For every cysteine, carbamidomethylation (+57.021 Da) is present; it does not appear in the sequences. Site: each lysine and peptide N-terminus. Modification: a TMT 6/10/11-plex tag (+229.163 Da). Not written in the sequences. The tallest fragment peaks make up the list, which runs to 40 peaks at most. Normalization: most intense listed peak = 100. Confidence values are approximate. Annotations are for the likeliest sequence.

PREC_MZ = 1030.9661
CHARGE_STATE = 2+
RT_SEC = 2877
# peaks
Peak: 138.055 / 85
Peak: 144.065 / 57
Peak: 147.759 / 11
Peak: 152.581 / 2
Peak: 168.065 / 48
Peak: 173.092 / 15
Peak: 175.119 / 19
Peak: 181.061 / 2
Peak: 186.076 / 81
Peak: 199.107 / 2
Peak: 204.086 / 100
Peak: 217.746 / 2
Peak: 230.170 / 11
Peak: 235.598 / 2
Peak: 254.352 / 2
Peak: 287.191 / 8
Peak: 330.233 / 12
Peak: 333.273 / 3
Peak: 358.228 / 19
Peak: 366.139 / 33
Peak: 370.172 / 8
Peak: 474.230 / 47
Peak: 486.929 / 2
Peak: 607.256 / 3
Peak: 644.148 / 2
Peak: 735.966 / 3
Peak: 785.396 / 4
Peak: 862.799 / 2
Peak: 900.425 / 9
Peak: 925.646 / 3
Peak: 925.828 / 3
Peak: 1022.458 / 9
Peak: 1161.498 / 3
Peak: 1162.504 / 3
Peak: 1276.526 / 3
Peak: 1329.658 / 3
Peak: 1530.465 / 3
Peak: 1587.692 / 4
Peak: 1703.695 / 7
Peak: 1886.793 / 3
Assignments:
m/z 175.119: y1
m/z 474.230: y4
m/z 1161.498: y11
m/z 1276.526: y12
m/z 1703.695: y16
m/z 287.191: b1
m/z 358.228: b2
m/z 785.396: b6
m/z 900.425: b7
m/z 1587.692: b14
m/z 1886.793: b17
m/z 370.172: y3-17
m/z 330.233: a2
m/z 1022.458: p-17^2
m/z 230.170: tag ion
m/z 1162.504: y11 iso1
Match: GAPSQDDESGGIEDSPDR
Certainty: fairly confident, 90%
Error: +2.1 ppm
Matched intensity: 27%
Cleavages seen: 6 of 17
Source protein: Band 4.1-like protein 1 (EPB41L1, Q9H4G0)
Order not fixed by the main ion series: P3-D6, E8-D14, S15-D17

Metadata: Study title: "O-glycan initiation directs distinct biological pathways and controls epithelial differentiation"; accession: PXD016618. Derived from Homo sapiens. The study asks which biological pathways depend on each of the three main O-glycan initiating enzymes (GalNAc-T1, T2, T3) in keratinocytes. Isogenic HaCaT knockout lines were compared with wild type using transcriptomics, phosphoproteomics and differential O-glycoproteomics. These runs are high pH fractions of one TMT10plex-labelled mix of wild type and knockout clones, enriched for O-glycopeptides by Jacalin lectin. Sample details: run type: fraction series; strain: HaCaT; material: keratinocyte cell line; extract: Jacalin lectin enriched desialylated O-glycopeptides; method: TMT10plex, Orbitrap Fusion, HCD/ETD; mixed conditions: wild type, GALNT1 knockout, GALNT2 knockout, GALNT3 knockout (three clones each); fraction: high pH wash. Digestion enzyme: trypsin.